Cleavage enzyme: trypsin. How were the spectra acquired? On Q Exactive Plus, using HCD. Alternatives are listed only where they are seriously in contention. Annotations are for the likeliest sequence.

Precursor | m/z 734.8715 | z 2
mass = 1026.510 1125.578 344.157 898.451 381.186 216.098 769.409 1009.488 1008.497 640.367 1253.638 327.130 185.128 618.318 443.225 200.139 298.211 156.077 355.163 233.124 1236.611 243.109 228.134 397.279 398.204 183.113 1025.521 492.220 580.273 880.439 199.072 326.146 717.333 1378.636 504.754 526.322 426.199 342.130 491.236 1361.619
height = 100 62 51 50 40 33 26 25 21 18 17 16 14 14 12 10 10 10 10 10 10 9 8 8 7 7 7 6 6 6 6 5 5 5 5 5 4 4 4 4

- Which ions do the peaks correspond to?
  185.128 = y1, 298.211 = y2, 397.279 = y3, 526.322 = y4, 640.367 = y5, 769.409 = y6, 898.451 = y7, 1026.510 = y8, 1125.578 = y9, 1253.638 = y10, 216.098 = b2, 344.157 = b3, 443.225 = b4, 880.439 = y7-H2O, 1008.497 = y8-H2O, 1009.488 = y8-NH3, 504.754 = y8-H2O²⁺, 1236.611 = y10-NH3, 618.318 = y10-H2O²⁺, 199.072 = b2-NH3, 326.146 = b3-H2O, 327.130 = b3-NH3, 426.199 = b4-NH3, 200.139 = int QV-CO, 228.134 = int QV, 243.109 = int NQ

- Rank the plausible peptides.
    TNQVQEENEVLR[+10.0083]: almost certain

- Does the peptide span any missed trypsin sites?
  No missed cleavages.